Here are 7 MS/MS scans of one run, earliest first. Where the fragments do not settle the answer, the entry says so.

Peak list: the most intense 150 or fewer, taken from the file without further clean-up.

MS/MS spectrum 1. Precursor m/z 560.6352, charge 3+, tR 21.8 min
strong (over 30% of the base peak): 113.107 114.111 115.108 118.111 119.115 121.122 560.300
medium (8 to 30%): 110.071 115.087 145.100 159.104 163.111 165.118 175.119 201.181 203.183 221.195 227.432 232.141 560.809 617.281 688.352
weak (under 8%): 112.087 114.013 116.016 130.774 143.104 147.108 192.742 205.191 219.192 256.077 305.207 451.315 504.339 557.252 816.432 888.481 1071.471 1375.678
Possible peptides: no confident match

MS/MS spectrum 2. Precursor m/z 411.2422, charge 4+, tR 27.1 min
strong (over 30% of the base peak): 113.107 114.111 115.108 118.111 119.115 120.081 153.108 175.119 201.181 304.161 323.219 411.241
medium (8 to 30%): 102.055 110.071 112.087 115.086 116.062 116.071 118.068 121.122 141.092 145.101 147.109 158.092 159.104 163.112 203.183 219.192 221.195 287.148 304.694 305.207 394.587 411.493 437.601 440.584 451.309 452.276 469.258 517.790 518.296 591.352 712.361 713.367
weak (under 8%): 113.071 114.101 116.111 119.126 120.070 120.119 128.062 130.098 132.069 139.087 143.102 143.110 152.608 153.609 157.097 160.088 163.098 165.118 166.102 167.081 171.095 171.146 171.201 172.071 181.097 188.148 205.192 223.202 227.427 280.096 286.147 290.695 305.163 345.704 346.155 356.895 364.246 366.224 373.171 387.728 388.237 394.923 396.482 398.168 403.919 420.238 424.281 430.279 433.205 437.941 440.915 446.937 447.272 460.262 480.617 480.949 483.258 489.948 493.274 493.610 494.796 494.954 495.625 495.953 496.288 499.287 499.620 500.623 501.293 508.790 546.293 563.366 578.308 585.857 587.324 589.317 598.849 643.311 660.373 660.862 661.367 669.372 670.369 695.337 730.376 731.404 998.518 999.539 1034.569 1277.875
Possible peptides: unassigned

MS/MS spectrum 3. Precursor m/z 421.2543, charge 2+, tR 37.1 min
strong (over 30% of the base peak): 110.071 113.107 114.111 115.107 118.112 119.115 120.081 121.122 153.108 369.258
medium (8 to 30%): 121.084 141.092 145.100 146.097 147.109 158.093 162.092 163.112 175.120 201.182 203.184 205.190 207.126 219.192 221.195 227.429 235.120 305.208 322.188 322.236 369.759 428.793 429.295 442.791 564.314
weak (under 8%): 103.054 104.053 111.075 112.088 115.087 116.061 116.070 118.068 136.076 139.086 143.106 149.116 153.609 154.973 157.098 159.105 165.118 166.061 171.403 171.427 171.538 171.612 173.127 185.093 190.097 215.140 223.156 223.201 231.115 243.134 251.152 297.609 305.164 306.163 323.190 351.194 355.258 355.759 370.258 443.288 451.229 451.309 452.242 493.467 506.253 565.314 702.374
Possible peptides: unknown

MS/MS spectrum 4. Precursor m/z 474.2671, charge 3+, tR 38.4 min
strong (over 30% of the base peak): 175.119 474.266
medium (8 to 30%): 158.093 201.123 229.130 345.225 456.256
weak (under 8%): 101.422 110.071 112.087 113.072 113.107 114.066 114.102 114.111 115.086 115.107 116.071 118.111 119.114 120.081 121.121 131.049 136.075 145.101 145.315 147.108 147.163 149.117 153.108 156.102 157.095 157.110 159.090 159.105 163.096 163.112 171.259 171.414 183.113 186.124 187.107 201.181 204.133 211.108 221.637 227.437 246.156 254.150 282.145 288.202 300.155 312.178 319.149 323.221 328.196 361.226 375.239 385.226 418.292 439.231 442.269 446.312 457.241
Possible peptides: no confident match

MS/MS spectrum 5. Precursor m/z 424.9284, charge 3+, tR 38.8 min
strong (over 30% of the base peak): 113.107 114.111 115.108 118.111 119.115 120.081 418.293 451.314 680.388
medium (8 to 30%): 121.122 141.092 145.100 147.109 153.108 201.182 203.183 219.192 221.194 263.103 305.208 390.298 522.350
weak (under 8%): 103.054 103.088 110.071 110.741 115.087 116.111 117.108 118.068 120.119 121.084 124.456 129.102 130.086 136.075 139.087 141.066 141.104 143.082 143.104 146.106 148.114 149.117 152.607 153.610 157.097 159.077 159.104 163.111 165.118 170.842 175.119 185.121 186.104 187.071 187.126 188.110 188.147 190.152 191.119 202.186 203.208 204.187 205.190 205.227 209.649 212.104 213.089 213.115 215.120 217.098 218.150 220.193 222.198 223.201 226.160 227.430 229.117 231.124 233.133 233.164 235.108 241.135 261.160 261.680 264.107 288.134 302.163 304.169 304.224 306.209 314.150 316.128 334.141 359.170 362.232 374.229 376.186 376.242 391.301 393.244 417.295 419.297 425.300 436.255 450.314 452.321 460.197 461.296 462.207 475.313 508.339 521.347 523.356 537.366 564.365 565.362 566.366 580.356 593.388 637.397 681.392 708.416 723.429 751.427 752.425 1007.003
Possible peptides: no peptide assigned

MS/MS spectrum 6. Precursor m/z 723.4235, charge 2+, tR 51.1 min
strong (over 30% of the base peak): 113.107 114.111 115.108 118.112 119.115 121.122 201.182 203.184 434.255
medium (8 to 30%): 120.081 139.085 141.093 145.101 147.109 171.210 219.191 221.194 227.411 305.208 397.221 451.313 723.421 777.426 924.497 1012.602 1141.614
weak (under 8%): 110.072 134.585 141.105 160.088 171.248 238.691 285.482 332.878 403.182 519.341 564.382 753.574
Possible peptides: unassigned

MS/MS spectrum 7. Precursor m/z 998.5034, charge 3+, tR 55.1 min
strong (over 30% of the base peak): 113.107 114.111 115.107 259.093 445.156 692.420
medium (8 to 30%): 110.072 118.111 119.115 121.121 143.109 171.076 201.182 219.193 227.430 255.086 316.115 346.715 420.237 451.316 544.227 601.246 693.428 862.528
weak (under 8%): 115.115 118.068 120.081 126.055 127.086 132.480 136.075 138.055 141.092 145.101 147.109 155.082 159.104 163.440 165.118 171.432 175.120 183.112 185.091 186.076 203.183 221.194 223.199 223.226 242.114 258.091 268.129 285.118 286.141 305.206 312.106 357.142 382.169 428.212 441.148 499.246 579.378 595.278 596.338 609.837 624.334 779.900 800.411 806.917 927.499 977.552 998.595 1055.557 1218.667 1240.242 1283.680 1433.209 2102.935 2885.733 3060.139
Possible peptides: no confident match

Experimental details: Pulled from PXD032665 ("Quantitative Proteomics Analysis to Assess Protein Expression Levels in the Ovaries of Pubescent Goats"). This sample is of Capra hircus origin. Sample details: strain: Anhui white goat; material: ovary; itraq mix: prepubertal and pubertal ovaries. Proteins were subjected to digestion with trypsin. Acquisition instrument: Q Exactive HF.